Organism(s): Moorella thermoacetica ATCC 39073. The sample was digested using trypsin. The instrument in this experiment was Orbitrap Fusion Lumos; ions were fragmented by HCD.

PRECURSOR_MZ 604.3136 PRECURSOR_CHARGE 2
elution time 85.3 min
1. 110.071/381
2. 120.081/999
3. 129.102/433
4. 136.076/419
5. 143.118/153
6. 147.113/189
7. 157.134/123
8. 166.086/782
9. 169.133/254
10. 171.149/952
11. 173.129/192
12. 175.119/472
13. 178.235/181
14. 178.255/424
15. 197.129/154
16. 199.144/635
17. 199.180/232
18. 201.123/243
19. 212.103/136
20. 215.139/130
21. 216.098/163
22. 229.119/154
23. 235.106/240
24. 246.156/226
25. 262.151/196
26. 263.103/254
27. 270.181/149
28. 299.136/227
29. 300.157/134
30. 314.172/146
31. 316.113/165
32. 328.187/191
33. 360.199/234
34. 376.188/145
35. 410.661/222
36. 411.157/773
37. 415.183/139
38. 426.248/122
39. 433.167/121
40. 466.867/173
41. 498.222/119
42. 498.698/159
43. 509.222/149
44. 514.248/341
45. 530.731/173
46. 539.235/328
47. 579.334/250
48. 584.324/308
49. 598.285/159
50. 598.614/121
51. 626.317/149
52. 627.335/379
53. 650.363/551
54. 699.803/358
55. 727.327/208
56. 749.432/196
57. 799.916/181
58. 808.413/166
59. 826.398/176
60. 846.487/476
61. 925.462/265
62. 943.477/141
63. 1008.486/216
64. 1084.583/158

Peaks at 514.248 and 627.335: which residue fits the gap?
The gap equals 113.087 and corresponds to leucine or isoleucine (L/I), which has a residue mass of 113.084.

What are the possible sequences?
VVEADISQTVF
How sure: 0.99
Other possibilities: none in contention

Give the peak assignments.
[(166.086, "y1 +F"), (199.144, "b2 +VV"), (328.187, "b3 +E"), (514.248, "b5 +AD"), (627.335, "b6 +I"), (943.477, "b9 +SQT"), (925.462, "b9-H2O"), (171.149, "a2"), (300.157, "VEA internal"), (316.113, "EAD internal"), (415.183, "VEAD internal"), (120.081, "Imm-F")]

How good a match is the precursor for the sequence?
Calculation gives m/z 604.3139, hence an error of -0.5 ppm.

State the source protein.
Alanine racemase (Moth_2167, Q2RGI3), residues 93 to 103 (other genes whose proteins hold it: 2).

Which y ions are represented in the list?
y1.

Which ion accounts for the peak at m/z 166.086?
m/z 166.086 is y1: the last residue (F), charge 1+.